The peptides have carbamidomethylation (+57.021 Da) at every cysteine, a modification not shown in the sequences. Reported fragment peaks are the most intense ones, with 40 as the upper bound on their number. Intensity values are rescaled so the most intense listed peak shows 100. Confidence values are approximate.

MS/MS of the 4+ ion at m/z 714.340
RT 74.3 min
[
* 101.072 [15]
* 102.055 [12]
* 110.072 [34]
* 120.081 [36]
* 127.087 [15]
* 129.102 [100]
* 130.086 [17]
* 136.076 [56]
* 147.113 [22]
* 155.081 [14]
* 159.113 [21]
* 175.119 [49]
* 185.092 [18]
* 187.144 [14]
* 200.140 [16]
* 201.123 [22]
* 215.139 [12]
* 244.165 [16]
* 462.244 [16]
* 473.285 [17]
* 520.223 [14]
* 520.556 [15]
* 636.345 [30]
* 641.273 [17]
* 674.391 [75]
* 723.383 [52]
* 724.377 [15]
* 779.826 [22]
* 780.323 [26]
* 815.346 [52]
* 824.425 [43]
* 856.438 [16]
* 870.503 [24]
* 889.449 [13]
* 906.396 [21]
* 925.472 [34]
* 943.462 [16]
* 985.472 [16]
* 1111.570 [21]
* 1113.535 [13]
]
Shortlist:
#1 AKAEAEHDEHYYNAISVTTSYNLAR as its M+1 isotope (80%)
#2 AKAEAEHDEHYYN[Deamidated]AISVTTSYNLAR (5%)
Source protein: RNA polymerase-associated protein CTR9 homolog (CTR9, Q6PD62)
Fragment matches, assuming the first: y1 at 175.12, y4 at 473.29, y5 at 636.35, y6 at 723.38, y7 at 824.43, y8 at 925.47, y10 at 1111.57, b2 at 200.14, b11++ at 641.27, b13++ at 779.83, b13+++ at 520.22, b14++ at 815.35, b3-H2O++ at 127.09, b16-H2O++ at 906.40, int. IS at 201.12, E immonium at 102.06, H immonium at 110.07, Y immonium at 136.08, b13+++ isotope at 520.56, b13++ isotope at 780.32

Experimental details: The sample was taken from Homo sapiens. Sample conditions: material: peripheral blood mononuclear cells; treatment: untreated control; extract: nuclear proteins; method: Q Exactive LC-MS/MS. Digestion: trypsin. Ions fragmented via HCD.